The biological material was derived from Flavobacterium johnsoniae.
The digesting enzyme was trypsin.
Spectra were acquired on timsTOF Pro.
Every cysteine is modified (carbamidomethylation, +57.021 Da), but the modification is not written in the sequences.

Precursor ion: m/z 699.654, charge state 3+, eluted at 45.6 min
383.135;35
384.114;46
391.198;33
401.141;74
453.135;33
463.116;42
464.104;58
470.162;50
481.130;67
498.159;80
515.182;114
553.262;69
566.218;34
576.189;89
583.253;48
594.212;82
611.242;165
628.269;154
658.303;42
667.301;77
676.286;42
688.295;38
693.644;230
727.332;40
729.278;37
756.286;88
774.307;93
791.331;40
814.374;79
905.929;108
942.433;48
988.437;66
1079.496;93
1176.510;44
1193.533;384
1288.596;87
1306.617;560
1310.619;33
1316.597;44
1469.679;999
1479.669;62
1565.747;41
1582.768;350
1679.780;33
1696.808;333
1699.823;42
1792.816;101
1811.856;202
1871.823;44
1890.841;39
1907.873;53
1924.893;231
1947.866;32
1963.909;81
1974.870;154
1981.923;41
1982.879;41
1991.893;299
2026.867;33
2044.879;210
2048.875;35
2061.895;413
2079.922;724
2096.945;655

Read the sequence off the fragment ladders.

Converting the precursor at m/z 699.654 (3+) to neutral mass gives 2095.940 Da.

y ladder, starting at 19.018 for water plus a proton, read from the C-terminus:
y? 553.262: +534.244 = residues left unassigned
y? 667.301: +114.039 = N
y? 814.374: +147.073 = F
y? 942.433: +128.059 = Q
y? 1079.496: +137.063 = H
y? 1193.533: +114.037 = N
y? 1306.617: +113.084 = L/I
y? 1469.679: +163.062 = Y
y? 1582.768: +113.089 = L/I
y? 1696.808: +114.040 = N
y? 1924.893: +228.085 = possibly M + P, or N + N
y? 1981.923: +57.030 = G
What remains between the final y ion and the whole peptide (MH+)? 115.02 = D

b series | from N-terminus | start H+ (1.007):
b? 401.141: +400.134 = residues left unassigned
b? 515.182: +114.041 = N
b? 628.269: +113.087 = L/I
b? 791.331: +163.062 = Y

Together the steps give DG<gap 228.085>NLYLNHQFN<gap 534.244>, with each open stretch written as its mass. L stands for leucine or isoleucine, which have the same mass.

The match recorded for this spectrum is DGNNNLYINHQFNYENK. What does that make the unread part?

- NN: calculated 228.086, observed 228.085
- YENK: calculated 534.244, observed 534.244
Total: 2095.935 Da calculated, 2095.940 Da from the precursor.

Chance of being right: 99%
Assignments:
* 383.135 = b4-H2O
* 384.114 = b4-NH3
* 391.198 = internal NLY
* 401.141 = b4
* 498.159 = b5-NH3
* 515.182 = b5
* 553.262 = y4
* 611.242 = b6-NH3
* 628.269 = b6
* 667.301 = y5
* 693.644 = precursor-H2O 3+
* 774.307 = b7-NH3
* 791.331 = b7
* 814.374 = y6
* 905.929 = y14 2+
* 942.433 = y7
* 1079.496 = y8
* 1176.510 = y9-NH3
* 1193.533 = y9
* 1288.596 = y10-H2O
* 1306.617 = y10
* 1469.679 = y11
* 1565.747 = y12-NH3
* 1582.768 = y12
* 1679.780 = y13-NH3
* 1696.808 = y13
* 1907.873 = y15-NH3
* 1924.893 = y15
* 1963.909 = y16-H2O
* 1981.923 = y16
* 2096.945 = precursor